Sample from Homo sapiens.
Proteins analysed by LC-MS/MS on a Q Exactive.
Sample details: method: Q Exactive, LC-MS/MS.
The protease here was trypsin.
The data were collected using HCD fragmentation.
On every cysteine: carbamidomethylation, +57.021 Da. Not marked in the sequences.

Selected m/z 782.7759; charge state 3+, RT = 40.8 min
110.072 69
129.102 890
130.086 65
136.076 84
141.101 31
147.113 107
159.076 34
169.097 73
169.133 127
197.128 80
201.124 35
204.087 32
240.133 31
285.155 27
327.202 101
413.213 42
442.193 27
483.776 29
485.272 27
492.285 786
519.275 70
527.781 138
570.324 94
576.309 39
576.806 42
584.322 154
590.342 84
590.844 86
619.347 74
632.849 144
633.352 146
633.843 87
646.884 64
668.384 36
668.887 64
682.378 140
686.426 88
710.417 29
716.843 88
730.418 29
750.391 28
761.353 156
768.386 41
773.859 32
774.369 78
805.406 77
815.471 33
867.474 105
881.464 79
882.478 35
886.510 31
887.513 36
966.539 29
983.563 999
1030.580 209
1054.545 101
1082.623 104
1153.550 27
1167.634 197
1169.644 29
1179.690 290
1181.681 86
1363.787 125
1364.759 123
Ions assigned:
- 147.113: y1 +K
- 686.426: y6
- 815.471: y7 +E
- 886.510: y8 +A
- 983.563: y9 +P
- 492.285: y9++
- 1082.623: y10 +V
- 1179.690: y11 +P
- 590.342: y11++
- 646.884: y12++ +L
- 867.474: y17++
- 1030.580: y20++ +PTK
- 159.076: b2 +SA
- 485.272: b5 +KPT
- 710.417: b7 +KP
- 1054.545: b11
- 527.781: b11++
- 1167.634: b12 +L
- 584.322: b12++
- 632.849: b13++ +P
- 682.378: b14++ +V
- 129.102: y1-H2O
- 130.086: y1-NH3
- 966.539: y9-NH3
- 483.776: y9-NH3++
- 519.275: b11-NH3++
- 141.101: internal PA-CO
- 169.097: internal PA
- 169.133: internal PV-CO
- 197.128: internal PV
- 240.133: internal PAA
- 327.202: internal KPT
- 442.193: internal PAASD
- 590.844: y11++ isotope
- 633.352: b13++ isotope
Call: SAKPTKPAASDLPVPAEGVRNIK
Chance of being right: 99%
Other contenders: none
Molecular formula: C103H176N30O32
Bonds covered: 13 of 22
Source protein: Caldesmon (CALD1, Q05682)
Position in protein: 691-713
Stretches of unproven order: S1-A2, P4-T5, A8-D11, G18-I22